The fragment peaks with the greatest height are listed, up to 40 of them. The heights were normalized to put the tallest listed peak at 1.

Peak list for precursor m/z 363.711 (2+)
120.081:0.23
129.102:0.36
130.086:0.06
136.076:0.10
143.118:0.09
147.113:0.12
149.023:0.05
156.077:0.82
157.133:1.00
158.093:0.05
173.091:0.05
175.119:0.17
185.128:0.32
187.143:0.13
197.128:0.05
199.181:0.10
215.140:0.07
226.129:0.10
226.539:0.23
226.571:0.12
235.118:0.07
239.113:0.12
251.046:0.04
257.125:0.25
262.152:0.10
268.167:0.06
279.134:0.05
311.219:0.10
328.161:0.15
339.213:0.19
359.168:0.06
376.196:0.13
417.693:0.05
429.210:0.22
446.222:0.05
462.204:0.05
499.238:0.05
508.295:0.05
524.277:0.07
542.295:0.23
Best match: ALLTATH
Reliability: 0.99
Lower-ranked matches: none found
Chemical formula: C32H55N9O10
Cleavages seen: 5 of 6
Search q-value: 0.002
Protein match: Dihydrolipoyl dehydrogenase (lpdA, A0ABX5QR84)
Position in protein: 50-56
Protein's organism: Fervidobacterium changbaicum
Precursor neutral mass: 725.407 Da
Stretches of unproven order: A1-L2
Fragment annotation:
156.077: y1+
257.125: y2+
328.161: y3+
429.210: y4+
542.295: y5+
185.128: b2+
239.113: y2-H2O+
524.277: y5-H2O+
157.133: a2+
173.091: int(TA)
187.143: int(LT-CO)
197.128: int(LT-H2O)
215.140: int(LT)

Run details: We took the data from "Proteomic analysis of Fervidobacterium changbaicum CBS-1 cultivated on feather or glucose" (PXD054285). The sample derives from Fervidobacterium changbaicum. Digestion: trypsin. What were the spectra measured on? Orbitrap Exploris 480.